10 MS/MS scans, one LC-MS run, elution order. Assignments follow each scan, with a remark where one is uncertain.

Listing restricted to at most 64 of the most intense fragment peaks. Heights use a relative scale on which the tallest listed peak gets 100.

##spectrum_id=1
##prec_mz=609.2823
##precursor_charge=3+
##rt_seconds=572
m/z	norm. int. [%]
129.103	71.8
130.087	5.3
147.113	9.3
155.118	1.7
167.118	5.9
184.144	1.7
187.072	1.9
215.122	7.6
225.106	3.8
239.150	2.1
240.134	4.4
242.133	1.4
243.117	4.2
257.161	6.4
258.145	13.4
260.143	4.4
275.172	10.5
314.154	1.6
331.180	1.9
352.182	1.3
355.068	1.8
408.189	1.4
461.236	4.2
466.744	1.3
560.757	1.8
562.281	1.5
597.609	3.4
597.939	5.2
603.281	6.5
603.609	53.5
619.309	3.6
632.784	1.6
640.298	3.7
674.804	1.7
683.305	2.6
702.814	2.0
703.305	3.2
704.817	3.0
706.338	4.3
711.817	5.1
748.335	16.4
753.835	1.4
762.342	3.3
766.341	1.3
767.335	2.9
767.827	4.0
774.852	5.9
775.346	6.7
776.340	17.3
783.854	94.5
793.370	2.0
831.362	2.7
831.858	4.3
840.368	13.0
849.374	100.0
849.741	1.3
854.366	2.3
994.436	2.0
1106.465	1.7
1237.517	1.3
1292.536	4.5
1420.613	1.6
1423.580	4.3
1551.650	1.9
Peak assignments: 147.113 -> y1+ +K | 275.172 -> y2+ +Q | 461.236 -> y4+ +GE | 562.281 -> y5+ +T | 619.309 -> y6+ +G | 706.338 -> y7+ +S | 793.370 -> y8+ +S | 994.436 -> y11+ +GSG | 640.298 -> y13++ +RE | 704.817 -> y14++ +E | 748.335 -> y15++ +S | 783.854 -> y16++ +A | 849.374 -> y17++ +M | 260.143 -> b2+ +KM | 331.180 -> b3+ +A | 352.182 -> b6++ +SER | 560.757 -> b11++ | 632.784 -> b13++ +SG | 683.305 -> b14++ +T | 711.817 -> b15++ +G | 776.340 -> b16++ +E | 840.368 -> b17++ +Q | 129.103 -> y1-H2O+ | 130.087 -> y1-NH3+ | 257.161 -> y2-H2O+ | 258.145 -> y2-NH3+ | 1106.465 -> y12-NH3+ | 774.852 -> y16-H2O++ | 242.133 -> b2-H2O+ | 243.117 -> b2-NH3+ | 314.154 -> b3-NH3+ | 408.189 -> b7-NH3++ | 702.814 -> b15-H2O++ | 703.305 -> b15-NH3++ | 767.335 -> b16-H2O++ | 767.827 -> b16-NH3++ | 831.362 -> b17-H2O++ | 831.858 -> b17-NH3++ | 603.281 -> p-H2O+++ | 603.609 -> p-NH3+++ | 187.072 -> int EG | 775.346 -> y16-H2O++ 13C
Top hit: KMASEREGSGSSGTGEQK
How sure: very high
Close rivals: nothing close

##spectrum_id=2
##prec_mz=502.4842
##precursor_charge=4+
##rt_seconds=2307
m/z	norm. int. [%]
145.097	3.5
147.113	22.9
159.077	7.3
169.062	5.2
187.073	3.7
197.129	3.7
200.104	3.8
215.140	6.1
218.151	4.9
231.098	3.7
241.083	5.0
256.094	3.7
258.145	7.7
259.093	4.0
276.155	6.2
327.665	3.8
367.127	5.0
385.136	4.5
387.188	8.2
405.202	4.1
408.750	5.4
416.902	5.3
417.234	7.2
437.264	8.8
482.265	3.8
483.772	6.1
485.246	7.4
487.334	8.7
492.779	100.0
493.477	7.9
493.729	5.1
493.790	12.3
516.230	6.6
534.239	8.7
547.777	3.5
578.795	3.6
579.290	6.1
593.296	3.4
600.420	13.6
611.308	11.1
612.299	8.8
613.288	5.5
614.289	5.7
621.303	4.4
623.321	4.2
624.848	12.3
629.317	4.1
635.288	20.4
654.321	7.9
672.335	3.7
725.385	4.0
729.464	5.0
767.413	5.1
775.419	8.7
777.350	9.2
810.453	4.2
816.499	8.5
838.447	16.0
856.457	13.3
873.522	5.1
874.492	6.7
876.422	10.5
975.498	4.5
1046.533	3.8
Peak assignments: 147.113 -> y1+ +K | 276.155 -> y2+ +E | 405.202 -> y3+ +E | 534.239 -> y4+ +E | 635.288 -> y5+ +T | 629.317 -> b5+ | 621.303 -> b10++ | 258.145 -> y2-H2O+ | 387.188 -> y3-H2O+ | 516.230 -> y4-H2O+ | 482.265 -> b4-H2O+ | 611.308 -> b5-H2O+ | 612.299 -> b5-NH3+ | 547.777 -> b9-H2O++ | 215.140 -> a2+ | 613.288 -> int PKEEE
Top hit: EIKEEPKEEEMTEEEK
How sure: high
Close rivals: nothing close
Probably co-isolated: SATAQAVVYEHGSGK (3+), giving 159.077 -> b2+ | 485.246 -> y5+ | 614.289 -> y6+ | 777.350 -> y7+ | 876.422 -> y8+ | 975.498 -> y9+ | 1046.533 -> y10+

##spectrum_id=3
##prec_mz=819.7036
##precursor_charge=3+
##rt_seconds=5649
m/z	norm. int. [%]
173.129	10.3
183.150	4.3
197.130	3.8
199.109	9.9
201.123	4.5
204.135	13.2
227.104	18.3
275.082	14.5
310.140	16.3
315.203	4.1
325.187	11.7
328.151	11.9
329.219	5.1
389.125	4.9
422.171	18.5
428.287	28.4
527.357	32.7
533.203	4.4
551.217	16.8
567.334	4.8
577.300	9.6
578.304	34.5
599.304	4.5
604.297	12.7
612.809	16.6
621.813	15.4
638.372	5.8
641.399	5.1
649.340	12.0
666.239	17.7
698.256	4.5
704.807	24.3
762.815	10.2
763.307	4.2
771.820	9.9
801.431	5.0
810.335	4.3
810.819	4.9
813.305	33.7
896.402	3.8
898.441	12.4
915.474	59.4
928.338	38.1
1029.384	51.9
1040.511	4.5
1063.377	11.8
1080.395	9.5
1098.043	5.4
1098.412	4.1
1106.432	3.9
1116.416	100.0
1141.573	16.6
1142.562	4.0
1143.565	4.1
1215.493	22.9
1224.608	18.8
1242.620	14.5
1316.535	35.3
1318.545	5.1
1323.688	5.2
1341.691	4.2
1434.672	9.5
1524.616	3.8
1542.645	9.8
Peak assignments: 422.171 -> y3+ +C[+57.0215]DK | 551.217 -> y4+ +E | 666.239 -> y5+ +D | 813.305 -> y6+ +F | 928.338 -> y7+ +D | 1029.384 -> y8+ +T | 1116.416 -> y9+ +S | 1215.493 -> y10+ +V | 1316.535 -> y11+ +T | 1542.645 -> y13+ +PE | 771.820 -> y13++ | 329.219 -> b3+ +KTV | 428.287 -> b4+ +V | 527.357 -> b5+ +V | 641.399 -> b6+ +N | 801.431 -> b7+ +C[+57.0215] | 915.474 -> b8+ +N | 1141.573 -> b10+ +PE | 1242.620 -> b11+ +T | 621.813 -> b11++ | 1341.691 -> b12+ +V | 533.203 -> y4-H2O+ | 1098.412 -> y9-H2O+ | 1524.616 -> y13-H2O+ | 762.815 -> y13-H2O++ | 763.307 -> y13-NH3++ | 898.441 -> b8-NH3+ | 1224.608 -> b11-H2O+ | 612.809 -> b11-H2O++ | 1323.688 -> b12-H2O+ | 173.129 -> int TV-CO | 199.109 -> int PE-CO | 201.123 -> int TV | 227.104 -> int PE | 275.082 -> int NC[+57.0215] | 310.140 -> int PET-H2O | 328.151 -> int PET | 389.125 -> int NC[+57.0215]N
Top hit: KTVVVNC[+57.0215]NPETVSTDFDEC[+57.0215]DK
How sure: very high
Close rivals: nothing close

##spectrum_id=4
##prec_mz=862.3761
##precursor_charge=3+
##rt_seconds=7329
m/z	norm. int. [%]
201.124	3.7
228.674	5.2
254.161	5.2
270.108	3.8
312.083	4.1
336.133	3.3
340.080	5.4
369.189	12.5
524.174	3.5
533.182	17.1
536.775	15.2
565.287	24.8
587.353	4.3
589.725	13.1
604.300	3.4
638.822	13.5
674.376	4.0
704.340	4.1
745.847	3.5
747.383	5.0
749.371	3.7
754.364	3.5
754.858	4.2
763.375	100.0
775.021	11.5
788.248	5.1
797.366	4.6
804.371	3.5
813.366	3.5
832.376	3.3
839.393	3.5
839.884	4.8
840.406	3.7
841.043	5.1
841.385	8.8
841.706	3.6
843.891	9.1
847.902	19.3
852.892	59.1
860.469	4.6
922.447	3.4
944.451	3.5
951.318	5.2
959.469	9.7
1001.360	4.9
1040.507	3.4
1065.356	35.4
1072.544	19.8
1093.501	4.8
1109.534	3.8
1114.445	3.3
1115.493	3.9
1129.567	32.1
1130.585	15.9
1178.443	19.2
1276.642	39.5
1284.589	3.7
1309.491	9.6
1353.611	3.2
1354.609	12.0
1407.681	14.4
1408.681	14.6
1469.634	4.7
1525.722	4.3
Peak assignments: 587.353 -> y6+ | 747.383 -> y7+ +C[+57.0215] | 860.469 -> y8+ +I | 1072.544 -> y10+ +PD | 536.775 -> y10++ | 1129.567 -> y11+ +G | 565.287 -> y11++ | 1276.642 -> y12+ +F | 638.822 -> y12++ | 1407.681 -> y13+ +M | 704.340 -> y13++ | 1093.501 -> y20++ | 775.021 -> y21+++ +H | 788.248 -> b7+ | 951.318 -> b8+ +Y | 1065.356 -> b9+ +N | 533.182 -> b9++ | 1178.443 -> b10+ +I | 589.725 -> b10++ | 1309.491 -> b11+ +M | 336.133 -> b3-CH4SO+ | 1001.360 -> b9-CH4SO+ | 524.174 -> b9-H2O++ | 1114.445 -> b10-CH4SO+ | 841.043 -> p-CH4SO+++ | 270.108 -> int GPD | 841.385 -> p-CH4SO+++ 13C | 1408.681 -> y13+ 13C
Top hit: DM[+15.9949]HGDSEYNIMFGPDIC[+57.0215]GPGTKK
How sure: very high
Close rivals: nothing close

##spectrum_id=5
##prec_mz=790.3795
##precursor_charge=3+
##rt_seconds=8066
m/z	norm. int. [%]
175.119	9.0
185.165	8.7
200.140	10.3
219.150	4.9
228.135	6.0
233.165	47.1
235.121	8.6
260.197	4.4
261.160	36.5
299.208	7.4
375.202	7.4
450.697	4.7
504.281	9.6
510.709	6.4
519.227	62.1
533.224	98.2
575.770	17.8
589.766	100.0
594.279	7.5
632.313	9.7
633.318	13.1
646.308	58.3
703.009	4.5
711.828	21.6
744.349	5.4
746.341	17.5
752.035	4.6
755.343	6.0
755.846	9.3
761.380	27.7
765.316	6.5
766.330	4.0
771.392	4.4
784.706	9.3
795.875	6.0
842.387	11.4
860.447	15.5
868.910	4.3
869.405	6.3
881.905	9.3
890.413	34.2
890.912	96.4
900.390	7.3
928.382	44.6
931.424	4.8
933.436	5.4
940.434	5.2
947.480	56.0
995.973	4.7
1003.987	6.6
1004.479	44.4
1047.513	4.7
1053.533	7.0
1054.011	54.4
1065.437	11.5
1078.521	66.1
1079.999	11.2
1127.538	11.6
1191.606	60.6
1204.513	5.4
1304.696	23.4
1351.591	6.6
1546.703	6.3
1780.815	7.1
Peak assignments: 175.119 -> y1+ +R | 504.281 -> y4+ +SLE | 633.318 -> y5+ +E | 761.380 -> y6+ +Q | 860.447 -> y7+ +V | 947.480 -> y8+ +S | 1078.521 -> y9+ +M | 1191.606 -> y10+ +L | 1304.696 -> y11+ +L | 765.316 -> b6+ | 928.382 -> b7+ +Y | 1065.437 -> b8+ +H | 533.224 -> b8++ | 589.766 -> b9++ +L | 646.308 -> b10++ +L | 711.828 -> b11++ +M | 755.343 -> b12++ +S | 868.910 -> b14++ +VQ | 933.436 -> b15++ +E | 744.349 -> y6-NH3+ | 746.341 -> b12-H2O++ | 795.875 -> b13-H2O++ | 900.390 -> a7+ | 784.706 -> p-NH3+++ | 200.140 -> int VQ-CO | 228.135 -> int VQ | 755.846 -> b12++ 13C | 869.405 -> b14++ 13C
Top hit: YERDSNYHLLMSVQESLER
How sure: very high
Close rivals: nothing close

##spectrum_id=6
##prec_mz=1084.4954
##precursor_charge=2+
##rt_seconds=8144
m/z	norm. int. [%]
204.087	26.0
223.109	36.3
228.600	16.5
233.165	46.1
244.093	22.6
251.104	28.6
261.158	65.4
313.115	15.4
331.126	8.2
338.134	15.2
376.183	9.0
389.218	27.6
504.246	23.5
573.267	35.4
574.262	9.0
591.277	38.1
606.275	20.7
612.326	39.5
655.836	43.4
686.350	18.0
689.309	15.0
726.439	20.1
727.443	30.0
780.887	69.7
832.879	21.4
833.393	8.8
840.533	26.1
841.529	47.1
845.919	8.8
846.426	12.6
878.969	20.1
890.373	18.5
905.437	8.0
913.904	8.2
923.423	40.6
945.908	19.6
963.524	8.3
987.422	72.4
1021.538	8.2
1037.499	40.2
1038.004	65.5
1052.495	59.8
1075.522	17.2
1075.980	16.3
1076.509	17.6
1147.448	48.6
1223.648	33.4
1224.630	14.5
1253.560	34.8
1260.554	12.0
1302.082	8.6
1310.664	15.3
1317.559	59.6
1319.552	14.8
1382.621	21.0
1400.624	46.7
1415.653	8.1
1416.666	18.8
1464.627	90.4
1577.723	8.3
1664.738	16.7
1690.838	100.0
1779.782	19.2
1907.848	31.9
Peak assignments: 376.183 -> y3+ +DNK | 606.275 -> y5+ +TE | 890.373 -> y7+ +HM[+15.9949] | 987.422 -> y8+ +P | 1147.448 -> y9+ +C[+57.0215] | 1260.554 -> y10+ +L | 1317.559 -> y11+ +G | 1464.627 -> y12+ +F | 1577.723 -> y13+ +I | 1664.738 -> y14+ +S | 832.879 -> y14++ | 1779.782 -> y15+ +D | 261.158 -> b2+ +FI | 389.218 -> b3+ +Q | 504.246 -> b4+ +D | 591.277 -> b5+ +S | 1021.538 -> b9+ | 1415.653 -> b12+ +C[+57.0215]PH | 1907.848 -> b16+ | 689.309 -> y6-CH4SO+ | 923.423 -> y8-CH4SO+ | 1253.560 -> y11-CH4SO+ | 1400.624 -> y12-CH4SO+ | 573.267 -> b5-H2O+ | 574.262 -> b5-NH3+ | 686.350 -> b6-H2O+ | 945.908 -> b16-NH3++ | 233.165 -> a2+ | 1052.495 -> p-CH4SO++ | 1075.980 -> p-NH3++ | 244.093 -> int QD | 313.115 -> int QDS-H2O | 331.126 -> int QDS
Top hit: FIQDSIFGLC[+57.0215]PHM[+15.9949]TEDNK
How sure: very high
Close rivals: nothing close

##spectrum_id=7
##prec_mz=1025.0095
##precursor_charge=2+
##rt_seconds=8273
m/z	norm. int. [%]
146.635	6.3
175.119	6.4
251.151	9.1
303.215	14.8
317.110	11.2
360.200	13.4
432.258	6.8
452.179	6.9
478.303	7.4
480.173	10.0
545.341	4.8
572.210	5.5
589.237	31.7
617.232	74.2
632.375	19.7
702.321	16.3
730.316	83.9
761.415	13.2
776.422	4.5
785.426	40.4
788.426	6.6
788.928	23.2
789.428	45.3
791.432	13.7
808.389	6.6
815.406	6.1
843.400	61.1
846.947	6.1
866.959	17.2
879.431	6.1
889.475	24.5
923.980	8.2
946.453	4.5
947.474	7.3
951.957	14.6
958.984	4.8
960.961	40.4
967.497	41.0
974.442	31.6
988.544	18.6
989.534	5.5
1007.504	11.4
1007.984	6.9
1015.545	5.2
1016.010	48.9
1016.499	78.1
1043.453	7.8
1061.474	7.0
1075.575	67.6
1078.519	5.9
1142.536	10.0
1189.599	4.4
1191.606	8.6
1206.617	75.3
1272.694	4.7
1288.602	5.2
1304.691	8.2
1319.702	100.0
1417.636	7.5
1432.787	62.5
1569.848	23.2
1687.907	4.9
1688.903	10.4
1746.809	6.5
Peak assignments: 303.215 -> y2+ +RK | 432.258 -> y3+ +E | 545.341 -> y4+ +L | 632.375 -> y5+ +S | 761.415 -> y6+ +E | 889.475 -> y7+ +Q | 988.544 -> y8+ +V | 1075.575 -> y9+ +S | 1206.617 -> y10+ +M | 1319.702 -> y11+ +L | 1432.787 -> y12+ +L | 1569.848 -> y13+ +H | 785.426 -> y13++ | 866.959 -> y14++ +Y | 923.980 -> y15++ +N | 967.497 -> y16++ +S | 317.110 -> b3+ +DSN | 480.173 -> b4+ +Y | 617.232 -> b5+ +H | 730.316 -> b6+ +L | 843.400 -> b7+ +L | 974.442 -> b8+ +M | 1061.474 -> b9+ +S | 1288.602 -> b11+ +VQ | 1417.636 -> b12+ +E | 1746.809 -> b15+ +SLE | 951.957 -> b16++ +R | 1189.599 -> y10-NH3+ | 776.422 -> y13-H2O++ | 958.984 -> y16-NH3++ | 1142.536 -> b10-H2O+ | 452.179 -> a4+ | 589.237 -> a5+ | 702.321 -> a6+ | 815.406 -> a7+ | 946.453 -> a8+ | 1016.010 -> p-H2O++ | 1016.499 -> p-NH3++ | 251.151 -> int HL
Top hit: DSNYHLLMSVQESLERK
How sure: very high
Close rivals: nothing close

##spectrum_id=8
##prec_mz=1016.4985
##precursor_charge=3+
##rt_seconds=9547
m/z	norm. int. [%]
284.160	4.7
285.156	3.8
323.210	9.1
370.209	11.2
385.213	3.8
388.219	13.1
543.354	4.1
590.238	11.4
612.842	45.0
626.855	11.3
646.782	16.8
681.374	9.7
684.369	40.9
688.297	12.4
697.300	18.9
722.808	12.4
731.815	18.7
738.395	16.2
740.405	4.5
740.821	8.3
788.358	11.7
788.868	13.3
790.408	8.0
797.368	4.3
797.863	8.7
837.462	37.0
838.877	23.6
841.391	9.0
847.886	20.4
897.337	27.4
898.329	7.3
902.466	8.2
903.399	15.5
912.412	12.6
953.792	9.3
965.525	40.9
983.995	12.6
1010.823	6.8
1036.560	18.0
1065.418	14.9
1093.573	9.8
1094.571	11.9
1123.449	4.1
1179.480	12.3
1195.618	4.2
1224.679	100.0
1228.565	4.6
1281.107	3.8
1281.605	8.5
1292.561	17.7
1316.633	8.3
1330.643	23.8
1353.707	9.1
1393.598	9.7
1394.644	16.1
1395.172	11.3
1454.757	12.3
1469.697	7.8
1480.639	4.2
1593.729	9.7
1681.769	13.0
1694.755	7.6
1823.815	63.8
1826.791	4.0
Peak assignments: 388.219 -> y4+ | 902.466 -> y10+ | 1224.679 -> y13+ +PPK | 612.842 -> y13++ | 1353.707 -> y14+ +E | 1454.757 -> y15+ +T | 897.337 -> b7+ | 1065.418 -> b9+ +PA | 1179.480 -> b11+ +GG | 590.238 -> b11++ | 1292.561 -> b12+ +L | 646.782 -> b12++ | 1393.598 -> b13+ +T | 697.300 -> b13++ | 1480.639 -> b14+ +S | 740.821 -> b14++ | 1593.729 -> b15+ +L | 797.368 -> b15++ | 1694.755 -> b16+ +T | 847.886 -> b16++ | 1823.815 -> b17+ +E | 912.412 -> b17++ | 1281.107 -> b25++ | 1330.643 -> b26++ +V | 1394.644 -> b27++ +Q | 370.209 -> y4-H2O+ | 688.297 -> b13-H2O++ | 731.815 -> b14-H2O++ | 788.358 -> b15-H2O++ | 838.877 -> b16-H2O++ | 903.399 -> b17-H2O++ | 1010.823 -> p-NH3+++ | 285.156 -> int GVQ | 323.210 -> int PPK | 1281.605 -> b25++ 13C
Top hit: SGRFC[+57.0215]C[+57.0215]EPAGGLTSLTEPPKGPGFGVQAGL
How sure: high
Close rivals: nothing close

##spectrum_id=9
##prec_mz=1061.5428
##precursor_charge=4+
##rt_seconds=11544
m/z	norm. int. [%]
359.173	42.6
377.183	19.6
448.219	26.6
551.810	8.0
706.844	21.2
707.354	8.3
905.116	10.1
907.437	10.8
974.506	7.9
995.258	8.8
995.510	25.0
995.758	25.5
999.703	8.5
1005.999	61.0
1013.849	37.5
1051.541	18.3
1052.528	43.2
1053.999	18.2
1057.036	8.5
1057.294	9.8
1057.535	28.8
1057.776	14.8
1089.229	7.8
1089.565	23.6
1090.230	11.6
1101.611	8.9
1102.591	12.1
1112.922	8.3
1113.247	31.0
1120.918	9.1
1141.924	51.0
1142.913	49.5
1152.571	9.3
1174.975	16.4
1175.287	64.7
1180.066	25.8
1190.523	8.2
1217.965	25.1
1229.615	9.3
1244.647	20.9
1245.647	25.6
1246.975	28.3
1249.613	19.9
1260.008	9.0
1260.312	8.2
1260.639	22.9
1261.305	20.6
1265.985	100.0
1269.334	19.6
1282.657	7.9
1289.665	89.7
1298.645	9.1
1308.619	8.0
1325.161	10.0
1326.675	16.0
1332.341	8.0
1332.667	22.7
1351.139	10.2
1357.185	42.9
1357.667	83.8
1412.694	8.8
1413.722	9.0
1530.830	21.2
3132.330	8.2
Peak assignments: 1412.694 -> y12+ | 706.844 -> y12++ | 1005.999 -> y18++ | 1180.066 -> y21++ +GYQ | 1229.615 -> y22++ +V | 1308.619 -> y24++ +SA | 1357.185 -> y25++ +P | 905.116 -> y25+++ | 1413.722 -> y26++ +I | 1013.849 -> y28+++ +GR | 1051.541 -> y29+++ +L | 1089.229 -> y30+++ +L | 1112.922 -> y31+++ +A | 1141.924 -> y32+++ +S | 1217.965 -> y34+++ +EV | 1246.975 -> y35+++ +S | 1265.985 -> y36+++ +G | 1289.665 -> y37+++ +A | 1332.341 -> y38+++ +Q | 377.183 -> b3+ +FTQ | 448.219 -> b4+ +A | 1530.830 -> b15+ | 1332.667 -> b38+++ | 1325.161 -> y25-CH4SO++ | 359.173 -> b3-H2O+ | 1057.036 -> p-H2O++++ | 1057.294 -> p-NH3++++ | 1089.565 -> y30+++ 13C
Top hit: FTQAGSEVSALLGRIPSAVGYQPTLATDMGTM[+15.9949]QERITTTK
How sure: low
Close rivals: FTQAGSEVSALLGRIPSAVGYQPTLATDM[+15.9949]GTMQERITTTK (very low)
Localization is not certain.

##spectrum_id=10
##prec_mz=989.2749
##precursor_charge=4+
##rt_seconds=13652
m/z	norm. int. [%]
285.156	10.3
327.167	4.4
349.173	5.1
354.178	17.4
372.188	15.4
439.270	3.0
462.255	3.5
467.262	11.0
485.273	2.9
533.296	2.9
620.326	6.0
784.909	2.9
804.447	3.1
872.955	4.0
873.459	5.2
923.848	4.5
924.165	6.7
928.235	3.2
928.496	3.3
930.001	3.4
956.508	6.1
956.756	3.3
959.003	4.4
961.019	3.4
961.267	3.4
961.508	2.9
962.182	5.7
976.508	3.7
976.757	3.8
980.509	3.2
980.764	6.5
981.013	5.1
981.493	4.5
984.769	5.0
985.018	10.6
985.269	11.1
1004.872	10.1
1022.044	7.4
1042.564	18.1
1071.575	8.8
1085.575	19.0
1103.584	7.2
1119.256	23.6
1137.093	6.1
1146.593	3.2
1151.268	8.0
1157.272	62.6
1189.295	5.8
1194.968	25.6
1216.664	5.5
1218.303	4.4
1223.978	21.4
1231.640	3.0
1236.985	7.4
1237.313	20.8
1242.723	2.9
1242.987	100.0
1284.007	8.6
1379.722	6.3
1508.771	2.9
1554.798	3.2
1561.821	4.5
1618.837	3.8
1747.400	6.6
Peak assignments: 349.173 -> y3+ +DSK | 462.255 -> y4+ +L | 533.296 -> y5+ +A | 620.326 -> y6+ +S | 804.447 -> y8+ +AL | 872.955 -> y16++ | 1022.044 -> y19++ +ANI | 1071.575 -> y20++ +V | 1137.093 -> y21++ +M | 962.182 -> y26+++ | 1004.872 -> y27+++ +Q | 1042.564 -> y28+++ +L | 1085.575 -> y29+++ +E | 1119.256 -> y30+++ +T | 1157.272 -> y31+++ +N | 1194.968 -> y32+++ +I | 1223.978 -> y33+++ +S | 1242.987 -> y34+++ +G | 285.156 -> b3+ +NLG | 372.188 -> b4+ +S | 485.273 -> b5+ +I | 784.909 -> b14++ | 956.508 -> b17++ +IMV | 354.178 -> b4-H2O+ | 467.262 -> b5-H2O+ | 984.769 -> p-H2O++++ | 985.018 -> p-NH3++++ | 873.459 -> y16++ 13C | 985.269 -> p-NH3++++ 13C
Top hit: NLGSINTELQDVQRIMVANIEEVLQRGEALSALDSK
How sure: very high
Close rivals: nothing close

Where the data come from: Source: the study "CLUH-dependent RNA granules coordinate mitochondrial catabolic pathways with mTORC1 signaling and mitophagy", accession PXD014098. Derived from Mus musculus. Proteins extracted in 4% SDS, acetone precipitated, reduced/alkylated, LysC/trypsin digested, SDB-RPS StageTip desalted; Easy nLC 1000 with 50 cm C18 column, 240 min gradient, Q Exactive Plus DDA top10 HCD; MaxQuant LFQ. The sample: material: primary hepatocytes; genotype: liver-specific Cluh knockout. Enzyme used for proteolysis: trypsin. MS/MS fragmentation: HCD.